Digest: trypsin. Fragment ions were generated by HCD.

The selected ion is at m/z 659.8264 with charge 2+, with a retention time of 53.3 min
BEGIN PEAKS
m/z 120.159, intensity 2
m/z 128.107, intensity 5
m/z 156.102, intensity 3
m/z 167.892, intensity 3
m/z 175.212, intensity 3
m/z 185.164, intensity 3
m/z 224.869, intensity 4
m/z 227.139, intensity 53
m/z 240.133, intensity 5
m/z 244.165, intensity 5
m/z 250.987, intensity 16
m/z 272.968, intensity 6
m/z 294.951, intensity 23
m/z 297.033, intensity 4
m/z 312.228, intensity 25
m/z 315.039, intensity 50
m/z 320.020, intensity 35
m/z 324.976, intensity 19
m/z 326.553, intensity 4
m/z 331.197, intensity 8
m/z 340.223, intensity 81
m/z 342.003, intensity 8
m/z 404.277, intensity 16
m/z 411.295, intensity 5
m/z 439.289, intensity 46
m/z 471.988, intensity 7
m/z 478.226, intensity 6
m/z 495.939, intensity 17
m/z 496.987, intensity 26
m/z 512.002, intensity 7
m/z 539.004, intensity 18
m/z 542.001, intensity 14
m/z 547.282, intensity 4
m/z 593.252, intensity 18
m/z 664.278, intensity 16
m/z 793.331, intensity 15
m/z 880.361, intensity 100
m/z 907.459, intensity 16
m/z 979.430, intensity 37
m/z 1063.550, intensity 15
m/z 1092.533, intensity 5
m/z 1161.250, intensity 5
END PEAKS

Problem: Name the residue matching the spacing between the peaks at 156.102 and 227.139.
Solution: Subtraction gives 71.037, which matches the residue mass of alanine (A) (71.037).

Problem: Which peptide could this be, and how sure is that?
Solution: (ac)-IALVSEADSESR
Posterior probability: 0.99

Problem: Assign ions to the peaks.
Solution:
- y(8), 880.361
- b(3), 340.223
- b(2), 227.139
- b(4), 439.289
- y(9), 979.430
- a(3), 312.228
- y(5), 593.252
- y(7), 793.331
- y(4), 478.226
- a(1), 128.107
- a(4), 411.295
- b(1), 156.102

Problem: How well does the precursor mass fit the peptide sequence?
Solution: The calculated m/z is 659.8279, so the error is -2.3 ppm.